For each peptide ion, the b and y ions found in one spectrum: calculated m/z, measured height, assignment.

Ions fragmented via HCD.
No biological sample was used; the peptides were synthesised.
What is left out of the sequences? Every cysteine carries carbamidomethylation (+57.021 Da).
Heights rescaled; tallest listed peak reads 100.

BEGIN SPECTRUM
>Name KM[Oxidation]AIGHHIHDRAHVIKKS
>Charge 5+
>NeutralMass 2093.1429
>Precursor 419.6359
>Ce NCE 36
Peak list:
* 106.050 44% y1
* 234.145 100% y2
* 238.166 8% y4++
* 276.138 12% b2
* 287.700 40% y5++
* 313.535 4% y8+++
* 327.673 8% b6++
* 347.175 32% b3
* 362.240 68% y3
* 396.203 20% b7++
* 397.563 20% y10+++
* 435.258 16% y11+++
* 452.745 8% b8++
* 480.944 64% y12+++
* 507.593 44% b13+++
* 517.280 40% b5
* 526.631 8% y13+++
* 527.312 24% y9++
* 540.616 12% b14+++
* 545.638 72% y14+++
* 583.332 28% y15+++
* 595.841 44% y10++
* 607.011 8% y16+++
* 652.383 12% y11++
* 654.339 24% b6
* 692.357 12% b12++
* 720.913 24% y12++
END SPECTRUM

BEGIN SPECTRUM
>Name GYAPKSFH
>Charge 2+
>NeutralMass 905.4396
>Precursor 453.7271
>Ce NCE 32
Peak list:
* 156.077 60% y1
* 221.092 100% b2
* 259.640 2% y4++
* 292.129 11% b3
* 303.145 21% y2
* 308.166 79% y5++
* 343.685 34% y6++
* 390.177 44% y3
* 425.216 4% y7++
* 518.272 31% y4
* 604.309 2% b6
* 615.325 90% y5
* 686.362 29% y6
* 751.377 3% b7
END SPECTRUM

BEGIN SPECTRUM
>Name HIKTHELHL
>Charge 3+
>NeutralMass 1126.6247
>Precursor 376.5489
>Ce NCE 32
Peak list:
* 132.102 52% y1
* 251.150 100% b2
* 269.161 78% y2
* 309.180 17% b5++
* 324.677 17% y5++
* 373.701 36% b6++
* 379.245 9% b3
* 382.245 21% y3
* 430.243 21% b7++
* 439.248 9% y7++
* 480.293 14% b4
* 498.772 15% b8++
* 511.287 21% y4
* 648.346 18% y5
* 746.394 25% b6
* 749.394 15% y6
* 859.478 13% b7
END SPECTRUM

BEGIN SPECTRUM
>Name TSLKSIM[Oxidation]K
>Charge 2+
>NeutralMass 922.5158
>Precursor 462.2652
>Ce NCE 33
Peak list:
* 147.113 59% y1
* 189.087 44% b2
* 294.148 21% y2
* 311.683 7% y5++
* 368.225 17% y6++
* 407.232 6% y3
* 411.741 35% y7++
* 430.266 100% b4
* 494.264 48% y4
* 517.298 9% b5
* 622.359 50% y5
* 630.382 10% b6
* 735.443 30% y6
* 777.417 5% b7
* 822.475 10% y7
END SPECTRUM

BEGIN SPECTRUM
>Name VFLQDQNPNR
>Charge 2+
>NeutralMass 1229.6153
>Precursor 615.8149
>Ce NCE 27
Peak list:
* 175.119 5% y1
* 247.144 100% b2
* 289.162 3% y2
* 360.228 18% b3
* 386.215 43% y3
* 436.204 15% y7++
* 488.287 5% b4
* 492.746 59% y8++
* 500.258 23% y4
* 566.281 21% y9++
* 603.314 5% b5
* 628.316 26% y5
* 731.372 3% b6
* 743.343 67% y6
* 845.415 4% b7
* 871.402 74% y7
* 984.486 71% y8
* 1131.554 6% y9
END SPECTRUM

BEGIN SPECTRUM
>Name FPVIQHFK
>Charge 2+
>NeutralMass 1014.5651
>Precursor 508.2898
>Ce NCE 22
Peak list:
* 147.113 5% y1
* 245.128 18% b2
* 294.181 7% y2
* 344.197 9% b3
* 386.229 11% y6++
* 431.240 3% y3
* 434.756 100% y7++
* 457.281 4% b4
* 559.299 7% y4
* 585.340 2% b5
* 672.383 18% y5
* 722.398 6% b6
* 771.451 32% y6
* 868.504 7% y7
* 869.467 7% b7
END SPECTRUM

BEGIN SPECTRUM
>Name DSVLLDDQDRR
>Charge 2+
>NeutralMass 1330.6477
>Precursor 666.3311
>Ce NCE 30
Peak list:
* 175.119 17% y1
* 302.135 24% b3
* 331.220 60% y2
* 345.170 36% y5++
* 415.219 24% b4
* 459.225 9% y7++
* 515.767 8% y8++
* 528.303 8% b5
* 565.302 9% y9++
* 574.306 17% y4
* 608.818 100% y10++
* 643.330 8% b6
* 689.333 13% y5
* 917.444 9% y7
END SPECTRUM

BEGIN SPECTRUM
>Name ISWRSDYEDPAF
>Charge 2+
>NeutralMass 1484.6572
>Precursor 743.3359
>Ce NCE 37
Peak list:
* 166.086 19% y1
* 201.123 6% b2
* 237.123 12% y2
* 334.176 27% y3
* 449.203 2% y4
* 543.304 8% b4
* 576.751 2% b9++
* 630.336 2% b5
* 745.363 33% b6
* 908.426 8% b7
* 1037.469 19% b8
* 1152.496 100% b9
* 1320.585 2% b11
END SPECTRUM

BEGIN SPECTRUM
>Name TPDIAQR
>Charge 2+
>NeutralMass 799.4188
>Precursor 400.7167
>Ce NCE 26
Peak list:
* 175.119 5% y1
* 199.108 8% b2
* 303.178 4% y2
* 314.135 7% b3
* 350.193 100% y6++
* 374.215 25% y3
* 427.219 1% b4
* 487.299 23% y4
* 602.326 51% y5
* 699.378 14% y6
END SPECTRUM

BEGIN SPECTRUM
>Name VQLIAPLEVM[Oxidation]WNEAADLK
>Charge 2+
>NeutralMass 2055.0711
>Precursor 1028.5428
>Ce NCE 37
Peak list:
* 147.113 3% y1
* 228.134 100% b2
* 260.197 9% y2
* 341.218 50% b3
* 375.224 4% y3
* 446.261 5% y4
* 454.302 3% b4
* 517.298 7% y5
* 525.340 1% b5
* 646.341 4% y6
* 760.384 8% y7
* 766.377 1% y13++
* 946.463 10% y8
* 1093.498 5% y9
* 1192.567 3% y10
* 1321.609 2% y11
* 1531.746 3% y13
* 1602.783 1% y14
END SPECTRUM

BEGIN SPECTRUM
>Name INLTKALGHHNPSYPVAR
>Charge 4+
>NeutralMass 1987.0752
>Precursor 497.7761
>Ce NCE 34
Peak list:
* 175.119 18% y1
* 221.642 29% y4++
* 228.134 22% b2
* 246.156 13% y2
* 341.218 4% b3
* 345.224 20% y3
* 395.216 3% y7++
* 400.560 4% b11+++
* 442.277 100% y4
* 452.238 1% y8++
* 461.921 2% b13+++
* 516.279 3% y14+++
* 520.767 3% y9++
* 543.314 3% b10++
* 549.962 2% y15+++
* 587.657 1% y16+++
* 600.336 30% b11++
* 605.341 18% y5
* 617.807 3% y11++
* 625.671 3% y17+++
* 641.398 1% b6
* 674.349 5% y12++
* 692.373 14% y6
* 709.868 7% y13++
* 754.482 1% b7
* 773.916 6% y14++
* 789.425 20% y7
* 824.439 4% y15++
* 903.468 6% y8
* 948.562 3% b9
* 1040.527 3% y9
END SPECTRUM